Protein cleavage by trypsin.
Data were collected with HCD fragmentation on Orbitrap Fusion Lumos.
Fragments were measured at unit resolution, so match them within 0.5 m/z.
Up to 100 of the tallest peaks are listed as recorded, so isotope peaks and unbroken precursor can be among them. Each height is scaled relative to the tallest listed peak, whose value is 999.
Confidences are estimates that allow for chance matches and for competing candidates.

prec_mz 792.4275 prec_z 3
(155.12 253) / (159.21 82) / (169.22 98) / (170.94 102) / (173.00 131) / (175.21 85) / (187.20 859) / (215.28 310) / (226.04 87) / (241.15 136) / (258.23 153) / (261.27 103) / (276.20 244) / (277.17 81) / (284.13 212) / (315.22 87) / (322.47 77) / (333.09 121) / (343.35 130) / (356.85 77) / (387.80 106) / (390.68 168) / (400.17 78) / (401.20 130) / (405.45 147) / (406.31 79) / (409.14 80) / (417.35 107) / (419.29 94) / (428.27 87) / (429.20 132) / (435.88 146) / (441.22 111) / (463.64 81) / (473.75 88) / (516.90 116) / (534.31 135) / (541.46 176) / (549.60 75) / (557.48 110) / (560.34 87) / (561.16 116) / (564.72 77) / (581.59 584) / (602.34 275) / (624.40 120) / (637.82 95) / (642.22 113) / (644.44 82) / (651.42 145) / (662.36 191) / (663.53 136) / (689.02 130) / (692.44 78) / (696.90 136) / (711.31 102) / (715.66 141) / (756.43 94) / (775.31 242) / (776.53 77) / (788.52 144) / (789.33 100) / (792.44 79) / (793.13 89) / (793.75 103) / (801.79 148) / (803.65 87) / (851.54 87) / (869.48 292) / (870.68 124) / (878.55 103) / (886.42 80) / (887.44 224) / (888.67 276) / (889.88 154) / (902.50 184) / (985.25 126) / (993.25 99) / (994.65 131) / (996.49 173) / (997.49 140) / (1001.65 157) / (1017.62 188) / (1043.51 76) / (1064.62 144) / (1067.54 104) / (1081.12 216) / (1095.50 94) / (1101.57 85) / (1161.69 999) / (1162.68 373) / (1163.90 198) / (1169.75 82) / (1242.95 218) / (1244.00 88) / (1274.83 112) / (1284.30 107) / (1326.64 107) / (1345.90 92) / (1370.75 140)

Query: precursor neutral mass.
Taking the proton mass 1.00728 off the m/z and then multiplying by 3 gives 2374.261 Da.

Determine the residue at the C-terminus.
K, that is, lysine.

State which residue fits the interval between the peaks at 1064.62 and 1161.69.
It works out to 97.07, which fits proline (P) (residue mass 97.05).

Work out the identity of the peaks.
261.27 y2 +NK, 602.34 y5 +VEI, 715.66 y6 +L, 878.55 y7 +Y, 1064.62 y9 +AD, 1161.69 y10 +P, 581.59 y10++, 1274.83 y11 +L, 637.82 y11++, 1345.90 y12 +A, 1081.12 y21++, 215.28 b2 +TI, 1101.57 b12, 1001.65 b20++, 624.40 b7-H2O, 187.20 a2, 1162.68 y10 isotope

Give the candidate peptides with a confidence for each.
TIPVSSGITSSALPADYLVEINK
Certainty: 99%